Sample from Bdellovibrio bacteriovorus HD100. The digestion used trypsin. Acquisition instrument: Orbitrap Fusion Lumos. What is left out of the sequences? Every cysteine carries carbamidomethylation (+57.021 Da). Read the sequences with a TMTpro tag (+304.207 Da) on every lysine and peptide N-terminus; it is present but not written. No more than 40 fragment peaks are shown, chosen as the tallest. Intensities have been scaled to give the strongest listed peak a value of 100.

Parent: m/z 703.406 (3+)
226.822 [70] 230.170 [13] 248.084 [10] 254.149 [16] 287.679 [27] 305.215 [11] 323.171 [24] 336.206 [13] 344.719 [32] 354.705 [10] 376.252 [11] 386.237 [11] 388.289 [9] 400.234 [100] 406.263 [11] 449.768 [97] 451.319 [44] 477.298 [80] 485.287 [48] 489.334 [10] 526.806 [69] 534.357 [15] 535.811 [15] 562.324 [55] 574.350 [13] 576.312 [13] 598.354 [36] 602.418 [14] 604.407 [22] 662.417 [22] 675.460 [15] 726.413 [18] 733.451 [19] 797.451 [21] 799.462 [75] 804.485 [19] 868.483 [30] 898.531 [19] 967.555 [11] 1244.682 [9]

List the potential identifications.
TAPPQVATAVAAQM(ox)K, 0.99

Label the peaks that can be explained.
477.298 -> b2, 799.462 -> b5, 451.319 -> y1, 598.354 -> y2, 868.483 -> y5, 323.171 -> int PPQ, 662.417 -> y3-CH4SO, 797.451 -> y4, 733.451 -> y4-CH4SO, 898.531 -> b6, 804.485 -> y5-CH4SO, 726.413 -> y3, 534.357 -> y2-CH4SO, 574.350 -> b3, 406.263 -> b1, 305.215 -> intact tag, 967.555 -> y6